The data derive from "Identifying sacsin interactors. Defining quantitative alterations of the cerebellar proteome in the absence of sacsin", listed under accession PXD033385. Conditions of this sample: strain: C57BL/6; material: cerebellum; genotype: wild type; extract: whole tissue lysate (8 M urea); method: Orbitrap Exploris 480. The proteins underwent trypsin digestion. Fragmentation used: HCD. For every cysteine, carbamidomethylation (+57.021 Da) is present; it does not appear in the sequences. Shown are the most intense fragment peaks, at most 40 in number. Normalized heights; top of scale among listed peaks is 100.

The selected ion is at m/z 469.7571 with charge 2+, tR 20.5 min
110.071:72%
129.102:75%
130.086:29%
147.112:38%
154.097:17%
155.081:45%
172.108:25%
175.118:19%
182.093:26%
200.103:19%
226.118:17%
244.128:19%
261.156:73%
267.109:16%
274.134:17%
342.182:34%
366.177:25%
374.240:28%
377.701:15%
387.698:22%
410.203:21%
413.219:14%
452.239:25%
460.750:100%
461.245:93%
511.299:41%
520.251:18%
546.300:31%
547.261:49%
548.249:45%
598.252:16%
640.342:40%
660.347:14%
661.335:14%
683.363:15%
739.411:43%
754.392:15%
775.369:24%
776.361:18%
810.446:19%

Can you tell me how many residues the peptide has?
Residues: 8.

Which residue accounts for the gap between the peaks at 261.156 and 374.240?
The spacing of 113.084 matches leucine or isoleucine (L/I), whose residue mass is 113.084.

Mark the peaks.
mz,ion
110.071,imm. H
129.102,y1-H2O
130.086,y1-NH3
147.112,y1
172.108,a2
182.093,b2-H2O
200.103,b2
244.128,y2-NH3
261.156,y2
267.109,internal-EH
274.134,b5-H2O++
366.177,internal-VEH
374.240,y3
387.698,b7-H2O++
410.203,b4-H2O
460.750,precursor-H2O++
461.245,precursor-NH3++
511.299,y4
547.261,b5-H2O
548.249,b5-NH3
640.342,y5
660.347,b6-H2O
661.335,b6-NH3
739.411,y6
775.369,b7-NH3
810.446,y7

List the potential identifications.
1. QAVEHINK: confident

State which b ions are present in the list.
b2.

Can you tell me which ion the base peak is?
m/z 460.750 is assigned as precursor-H2O++, that is, the whole peptide after loss of water.

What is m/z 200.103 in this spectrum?
m/z 200.103 is b2: the first 2 residues (QA), charge 1+.

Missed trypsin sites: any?
No missed cleavages.